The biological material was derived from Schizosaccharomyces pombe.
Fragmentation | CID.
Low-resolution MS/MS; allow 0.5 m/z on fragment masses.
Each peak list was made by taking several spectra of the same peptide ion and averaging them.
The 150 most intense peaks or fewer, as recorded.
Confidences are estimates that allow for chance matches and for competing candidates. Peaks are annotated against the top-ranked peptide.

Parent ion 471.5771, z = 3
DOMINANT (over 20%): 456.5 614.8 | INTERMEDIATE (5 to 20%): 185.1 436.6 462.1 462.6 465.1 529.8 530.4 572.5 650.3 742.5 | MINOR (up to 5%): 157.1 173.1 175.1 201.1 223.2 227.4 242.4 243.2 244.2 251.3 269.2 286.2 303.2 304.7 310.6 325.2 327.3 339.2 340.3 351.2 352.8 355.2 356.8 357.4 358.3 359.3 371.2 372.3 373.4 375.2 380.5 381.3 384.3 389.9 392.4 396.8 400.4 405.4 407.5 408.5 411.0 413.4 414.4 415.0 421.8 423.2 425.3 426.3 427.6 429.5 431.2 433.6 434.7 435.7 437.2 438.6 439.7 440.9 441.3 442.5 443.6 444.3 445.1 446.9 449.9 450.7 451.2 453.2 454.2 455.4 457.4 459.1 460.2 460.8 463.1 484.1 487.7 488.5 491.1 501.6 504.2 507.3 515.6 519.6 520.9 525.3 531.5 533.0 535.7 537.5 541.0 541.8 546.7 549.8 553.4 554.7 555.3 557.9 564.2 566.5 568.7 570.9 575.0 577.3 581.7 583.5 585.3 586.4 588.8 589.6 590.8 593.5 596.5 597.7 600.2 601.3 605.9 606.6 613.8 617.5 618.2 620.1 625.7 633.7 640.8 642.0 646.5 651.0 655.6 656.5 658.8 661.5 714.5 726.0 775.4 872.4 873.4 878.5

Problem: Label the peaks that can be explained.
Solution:
872.4 y8
529.8 y10++ +DA
586.4 y11++ +I
614.8 y12++ +G
650.3 y13++ +A
185.1 b2 +LA
157.1 a2
873.4 y8 isotope

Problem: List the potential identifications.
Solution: LAGIDAPESAHFGK [99%]